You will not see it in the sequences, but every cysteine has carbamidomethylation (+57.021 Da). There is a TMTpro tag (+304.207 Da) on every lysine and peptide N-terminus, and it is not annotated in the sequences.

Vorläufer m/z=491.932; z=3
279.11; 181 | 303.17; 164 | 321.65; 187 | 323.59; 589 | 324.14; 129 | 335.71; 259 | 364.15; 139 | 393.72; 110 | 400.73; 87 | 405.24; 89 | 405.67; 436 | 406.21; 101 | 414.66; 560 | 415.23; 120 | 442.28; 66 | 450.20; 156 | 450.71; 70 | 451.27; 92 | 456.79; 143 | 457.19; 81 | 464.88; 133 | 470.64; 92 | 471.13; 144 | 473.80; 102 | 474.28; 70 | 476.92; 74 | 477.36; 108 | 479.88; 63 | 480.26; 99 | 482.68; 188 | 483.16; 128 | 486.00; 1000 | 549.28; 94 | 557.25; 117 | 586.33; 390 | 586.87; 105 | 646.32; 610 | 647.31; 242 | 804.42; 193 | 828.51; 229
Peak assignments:
549.28	y5
646.32	y6
323.59	y6++
804.42	y8
442.28	b1
557.25	b2
279.11	b2++
335.71	b3++
364.15	b4++
828.51	b5
414.66	b5++
474.28	y4-H2O
405.67	b5-H2O++
486.00	prec-H2O+++
647.31	y6 isotope
Hits:
1. HDIGTPGGM(ox)LR	fairly confident
Elemental formula: C56[13C]7H105N17[15N]2O19S; Cleavages seen: 6 of 10; Precursor neutral mass: 1472.774 Da; Order not fixed by the main ion series: G7-R11

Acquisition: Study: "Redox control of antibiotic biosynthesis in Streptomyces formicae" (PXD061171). The sample material stems from Streptomyces formicae. Recorded for this sample: material: whole-cell biomass; medium: SFM agar; time: 5 days growth. Cleaved with trypsin. Instrument: Orbitrap Eclipse, CID. The fragment scans are low resolution (about ±0.5 m/z).